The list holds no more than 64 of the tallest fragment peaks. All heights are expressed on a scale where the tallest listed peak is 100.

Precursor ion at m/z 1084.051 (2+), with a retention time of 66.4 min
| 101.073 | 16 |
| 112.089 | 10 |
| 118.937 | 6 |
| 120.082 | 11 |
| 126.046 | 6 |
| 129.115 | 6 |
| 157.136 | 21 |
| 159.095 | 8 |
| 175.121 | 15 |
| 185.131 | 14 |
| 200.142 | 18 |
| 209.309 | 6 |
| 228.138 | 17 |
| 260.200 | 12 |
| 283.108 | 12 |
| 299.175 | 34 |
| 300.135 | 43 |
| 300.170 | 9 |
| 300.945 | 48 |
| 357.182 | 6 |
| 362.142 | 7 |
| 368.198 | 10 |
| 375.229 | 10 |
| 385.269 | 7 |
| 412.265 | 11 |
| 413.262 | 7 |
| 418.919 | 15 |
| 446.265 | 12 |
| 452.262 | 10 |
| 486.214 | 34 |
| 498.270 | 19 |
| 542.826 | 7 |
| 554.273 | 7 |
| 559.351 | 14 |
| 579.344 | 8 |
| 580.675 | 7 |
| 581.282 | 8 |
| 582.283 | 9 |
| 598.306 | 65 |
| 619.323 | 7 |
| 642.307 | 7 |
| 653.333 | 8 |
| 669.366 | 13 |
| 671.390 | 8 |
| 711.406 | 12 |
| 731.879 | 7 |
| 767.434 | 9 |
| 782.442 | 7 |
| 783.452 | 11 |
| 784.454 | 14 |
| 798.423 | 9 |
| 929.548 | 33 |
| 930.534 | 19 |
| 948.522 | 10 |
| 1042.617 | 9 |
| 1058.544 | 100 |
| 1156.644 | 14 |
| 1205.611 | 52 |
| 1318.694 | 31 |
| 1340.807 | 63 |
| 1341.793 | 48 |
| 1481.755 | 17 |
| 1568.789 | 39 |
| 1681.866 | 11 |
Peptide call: NGQWISYLFPYSIPYYR
ID confidence: 0.99
Alternative assignments: n/a
Modified residues: none | Elemental formula: C107H143N23O26 | Calculated mass: 2166.0575 Da | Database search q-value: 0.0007 | Measured neutral mass: 2166.087 Da | Residues the ladder does not order: N1-Q3, P10-Y11, S12-I13, P14-Y16
Peak labels: 101.073 -> Imm-Q, 112.089 -> Imm-R-17, 120.082 -> Imm-F, 129.115 -> Imm-R, 159.095 -> Imm-W, 175.121 -> y1, 283.108 -> b3-17, 300.135 -> b3, 486.214 -> b4, 581.282 -> b5-18, 582.283 -> b5-17, 598.306 -> y4, 798.423 -> y6, 1058.544 -> y8, 1205.611 -> y9, 1318.694 -> y10, 1481.755 -> y11, 1568.789 -> y12, 1681.866 -> y13

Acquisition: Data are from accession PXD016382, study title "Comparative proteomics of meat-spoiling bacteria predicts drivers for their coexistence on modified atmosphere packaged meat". Conditions of this sample: material: bacterial cells; medium: meat simulation medium; time: exponential growth phase. The digest was prepared with trypsin. Instrument: Q Exactive HF-X (fragmentation by HCD).